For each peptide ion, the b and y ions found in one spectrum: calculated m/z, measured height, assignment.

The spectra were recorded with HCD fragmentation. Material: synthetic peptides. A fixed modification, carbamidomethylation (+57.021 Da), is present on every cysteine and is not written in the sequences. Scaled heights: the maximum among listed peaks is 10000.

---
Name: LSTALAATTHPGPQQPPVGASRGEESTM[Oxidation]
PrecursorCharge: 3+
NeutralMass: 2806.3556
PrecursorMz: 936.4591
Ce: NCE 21
mz: [166.053, 201.123, 267.101, 302.171, 354.133, 373.208, 486.292, 557.329, 628.366, 667.306, 731.336, 737.886, 786.412, 843.891, 872.402, 920.928, 967.521, 983.410, 989.458, 1039.982, 1090.505, 1126.024, 1161.543, 1218.085, 1227.622, 1236.552, 1253.603, 1271.138, 1304.127, 1321.662, 1333.605, 1474.765]
rel: [732, 577, 379, 324, 344, 1693, 1477, 1248, 754, 10000, 472, 2639, 543, 435, 732, 3037, 1082, 389, 1046, 1549, 3127, 5835, 7686, 2603, 683, 1418, 751, 714, 770, 764, 2446, 2374]
ann: ["y1", "b2", "y2", "b3", "y3", "b4", "b5", "b6", "b7", "y13²⁺", "y14²⁺", "b15²⁺", "b16²⁺", "y16²⁺", "y17²⁺", "y18²⁺", "b10", "y9", "y19²⁺", "y20²⁺", "y21²⁺", "y22²⁺", "y23²⁺", "y24²⁺", "b25²⁺", "y12", "y25²⁺", "b26²⁺", "y26²⁺", "b27²⁺", "y13", "b15"]

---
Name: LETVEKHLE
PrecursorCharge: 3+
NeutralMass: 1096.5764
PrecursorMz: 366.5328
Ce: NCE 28
mz: [148.060, 243.134, 261.145, 328.174, 344.182, 377.708, 398.203, 419.227, 428.232, 492.753, 526.298, 655.341, 754.409, 837.446, 855.457]
rel: [5566, 3040, 4849, 629, 477, 2905, 9951, 3262, 4795, 3130, 4236, 10000, 4158, 519, 1027]
ann: ["y1", "b2", "y2", "y5²⁺", "b3", "y6²⁺", "y3", "b7²⁺", "y7²⁺", "y8²⁺", "y4", "y5", "y6", "b7", "y7"]

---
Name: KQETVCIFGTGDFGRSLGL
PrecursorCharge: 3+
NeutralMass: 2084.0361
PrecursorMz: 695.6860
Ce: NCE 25
mz: [132.102, 189.123, 302.207, 373.679, 430.221, 432.732, 461.243, 487.251, 511.767, 540.278, 582.790, 586.320, 602.362, 613.812, 746.350, 749.430, 799.903, 859.434, 864.457, 921.479, 948.967, 1006.503, 1063.524, 1079.548, 1221.593]
rel: [10000, 2019, 440, 1279, 690, 587, 1289, 795, 1366, 552, 1500, 1965, 4106, 1719, 2267, 1163, 628, 4109, 2822, 9404, 1477, 1406, 751, 2942, 714]
ann: ["y1", "y2", "y3", "b6²⁺", "b7²⁺", "y8²⁺", "y9²⁺", "b4", "y10²⁺", "y11²⁺", "b10²⁺", "b5", "y6", "y12²⁺", "b6", "y7", "y15²⁺", "b7", "y8", "y9", "b17²⁺", "b8", "b9", "y11", "b11"]

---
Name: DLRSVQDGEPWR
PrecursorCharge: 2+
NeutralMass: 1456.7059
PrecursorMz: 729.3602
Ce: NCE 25
mz: [175.119, 385.219, 458.251, 615.305, 644.315, 671.847, 699.378, 759.342, 814.405, 887.401, 1000.469, 1073.501, 1283.601]
rel: [395, 190, 1373, 158, 2920, 10000, 457, 161, 2474, 148, 1198, 212, 140]
ann: ["y1", "b3", "y3", "y10²⁺", "y5", "y11²⁺", "b6", "y6", "b7", "y7", "b9", "y9", "b11"]

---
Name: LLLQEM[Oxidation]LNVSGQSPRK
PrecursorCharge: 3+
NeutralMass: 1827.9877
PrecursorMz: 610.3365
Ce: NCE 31
mz: [147.113, 227.175, 336.693, 340.259, 380.209, 400.267, 486.765, 487.299, 543.307, 615.357, 616.824, 672.379, 681.346, 744.396, 745.375, 759.411, 801.917, 858.459, 858.479, 972.522, 1085.606, 1232.642, 1361.684]
rel: [1243, 7876, 382, 1041, 1285, 1329, 518, 1881, 1058, 1081, 1813, 4917, 5635, 1270, 4919, 10000, 8081, 4033, 4033, 3386, 1296, 394, 449]
ann: ["y1", "b2", "y6²⁺", "b3", "y7²⁺", "y3", "y9²⁺", "y4", "y10²⁺", "y5", "y11²⁺", "y6", "y12²⁺", "b6", "y13²⁺", "y7", "y14²⁺", "y15²⁺", "y8", "y9", "y10", "y11", "y12"]